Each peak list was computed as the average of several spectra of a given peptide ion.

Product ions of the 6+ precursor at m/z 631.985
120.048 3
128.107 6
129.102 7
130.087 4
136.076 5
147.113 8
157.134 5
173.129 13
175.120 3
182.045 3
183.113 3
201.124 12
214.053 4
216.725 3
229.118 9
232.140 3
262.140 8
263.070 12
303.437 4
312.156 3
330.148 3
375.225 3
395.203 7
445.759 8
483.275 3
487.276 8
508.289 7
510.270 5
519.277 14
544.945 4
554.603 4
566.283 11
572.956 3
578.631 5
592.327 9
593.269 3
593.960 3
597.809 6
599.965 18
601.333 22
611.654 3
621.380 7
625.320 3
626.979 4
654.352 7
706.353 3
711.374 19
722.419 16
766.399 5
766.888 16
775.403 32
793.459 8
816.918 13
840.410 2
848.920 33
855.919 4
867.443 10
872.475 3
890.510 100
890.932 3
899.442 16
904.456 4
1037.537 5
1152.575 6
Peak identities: [(147.113, "y1 +K"), (262.140, "y2 +D"), (375.225, "y3 +L"), (625.320, "y5 +SY"), (483.275, "y8(2+) +RLA"), (597.809, "y10(2+) +ND"), (654.352, "y11(2+) +L"), (711.374, "y12(2+) +N"), (775.403, "y13(2+) +Q"), (848.920, "y14(2+) +M[Oxidation]"), (566.283, "y14(3+)"), (899.442, "y15(2+) +T"), (599.965, "y15(3+)"), (129.102, "y1-H2O"), (130.087, "y1-NH3"), (766.399, "y13-H2O(2+)"), (766.888, "y13-NH3(2+)"), (816.918, "y14-CH4SO(2+)"), (840.410, "y14-NH3(2+)"), (867.443, "y15-CH4SO(2+)"), (890.932, "y15-NH3(2+)"), (136.076, "immonium Y")]
Rank 1: GLGGGFGGGFAGGDGLLVGSEKVTM[Oxidation]QNLNDRLASYLDK
Certainty: 90%
Formula: C164H260N46O55S
Share of listed intensity explained: 40%
Stretches of unproven order: G1-V23, N29-D30, R31-A33, S34-Y35

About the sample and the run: Sample species: Escherichia coli. Method used for fragmentation: HCD.